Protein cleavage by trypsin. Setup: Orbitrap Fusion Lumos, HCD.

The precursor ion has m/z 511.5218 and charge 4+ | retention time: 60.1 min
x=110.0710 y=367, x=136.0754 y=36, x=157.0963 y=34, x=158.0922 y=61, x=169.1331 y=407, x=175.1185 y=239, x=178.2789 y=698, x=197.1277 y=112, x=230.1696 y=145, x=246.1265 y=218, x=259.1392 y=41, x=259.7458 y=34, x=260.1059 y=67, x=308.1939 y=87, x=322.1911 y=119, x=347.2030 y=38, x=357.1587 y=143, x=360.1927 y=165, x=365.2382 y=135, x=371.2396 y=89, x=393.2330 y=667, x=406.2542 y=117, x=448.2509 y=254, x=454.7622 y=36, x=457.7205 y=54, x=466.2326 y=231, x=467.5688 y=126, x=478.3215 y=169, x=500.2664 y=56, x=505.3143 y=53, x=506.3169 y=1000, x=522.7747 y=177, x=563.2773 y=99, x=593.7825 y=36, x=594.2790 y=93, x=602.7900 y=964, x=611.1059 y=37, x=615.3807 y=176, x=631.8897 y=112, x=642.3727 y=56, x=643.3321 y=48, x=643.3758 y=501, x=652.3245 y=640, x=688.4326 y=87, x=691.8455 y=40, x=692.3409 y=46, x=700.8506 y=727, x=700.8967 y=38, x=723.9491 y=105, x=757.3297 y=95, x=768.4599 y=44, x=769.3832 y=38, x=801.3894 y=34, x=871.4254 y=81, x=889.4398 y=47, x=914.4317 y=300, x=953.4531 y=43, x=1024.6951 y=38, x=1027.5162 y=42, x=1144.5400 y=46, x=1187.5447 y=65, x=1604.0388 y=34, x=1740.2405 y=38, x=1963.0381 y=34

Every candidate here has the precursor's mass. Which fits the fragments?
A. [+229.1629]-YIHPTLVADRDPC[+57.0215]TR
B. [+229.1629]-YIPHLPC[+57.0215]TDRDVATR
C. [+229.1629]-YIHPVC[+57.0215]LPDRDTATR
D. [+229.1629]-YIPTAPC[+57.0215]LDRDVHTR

Selected: C, [+229.1629]-YIHPVC[+57.0215]LPDRDTATR.

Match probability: 0.99
Interpreted peaks: 110.0710 imm. H, 136.0754 imm. Y, 158.0922 y1-NH3+, 169.1331 int. PV-CO, 175.1185 y1+, 197.1277 int. PV, 230.1696 whole tag, 259.1392 y2-NH3+, 260.1059 int. VC[+57.0215], 322.1911 b3++, 347.2030 y3+, 357.1587 int. PVC[+57.0215], 360.1927 y6++, 365.2382 a1+, 393.2330 b1+, 448.2509 y4+, 457.7205 y8-NH3++, 466.2326 y8++, 467.5688 y12+++, 478.3215 a2+, 500.2664 b6++, 506.3169 b2+, 522.7747 y9++, 563.2773 y5+, 593.7825 y10-H2O++, 594.2790 y10-NH3++, 602.7900 y10++, 615.3807 a3+, 643.3758 b3+, 652.3245 y11++, 691.8455 y12-H2O++, 692.3409 y12-NH3++, 700.8506 y12++, 769.3832 y13++, 914.4317 y8-NH3+, 1027.5162 y9-NH3+, 1187.5447 y10-NH3+